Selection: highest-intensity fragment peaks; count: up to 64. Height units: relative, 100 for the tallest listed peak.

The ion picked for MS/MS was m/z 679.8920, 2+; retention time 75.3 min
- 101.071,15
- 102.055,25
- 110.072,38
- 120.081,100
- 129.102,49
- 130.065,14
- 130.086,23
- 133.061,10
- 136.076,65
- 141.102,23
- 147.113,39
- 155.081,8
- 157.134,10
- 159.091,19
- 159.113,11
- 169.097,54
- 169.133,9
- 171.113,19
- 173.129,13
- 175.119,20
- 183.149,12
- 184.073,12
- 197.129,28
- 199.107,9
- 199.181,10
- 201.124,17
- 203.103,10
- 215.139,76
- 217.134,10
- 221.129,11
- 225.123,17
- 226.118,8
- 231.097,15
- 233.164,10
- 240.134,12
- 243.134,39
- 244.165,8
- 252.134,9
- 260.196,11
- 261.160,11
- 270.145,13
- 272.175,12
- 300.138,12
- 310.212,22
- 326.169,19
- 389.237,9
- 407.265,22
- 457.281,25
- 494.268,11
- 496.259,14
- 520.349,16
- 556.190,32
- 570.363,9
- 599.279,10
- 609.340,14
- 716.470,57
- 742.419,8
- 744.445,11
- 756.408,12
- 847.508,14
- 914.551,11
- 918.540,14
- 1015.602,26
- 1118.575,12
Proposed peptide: ELTPAMPVIFIK [99%]
Molecular formula: C65H107N13O16S
Mass error: +1.1 ppm
Matched intensity: 51%
Bond coverage: 9 of 11
Fragment assignments:
mz,ion
102.055,a1
120.081,imm F
129.102,y1-H2O
130.086,y1-NH3
147.113,y1
215.139,a2
225.123,b2-H2O
243.134,b2
252.134,int(TPA-H2O)
260.196,y2
270.145,int(TPA)
300.138,int(PAM)
310.212,int(PVI)
326.169,b3-H2O
407.265,y3
457.281,int(PVIF)
496.259,int(PAMPV)
520.349,y4
570.363,int(PVIFI)
609.340,int(PAMPVI)
716.470,y6
847.508,y7
918.540,y8
1015.602,y9

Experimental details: Sample source (organism): Ovis aries. Digestion was done with trypsin. Acquired on Q Exactive Plus.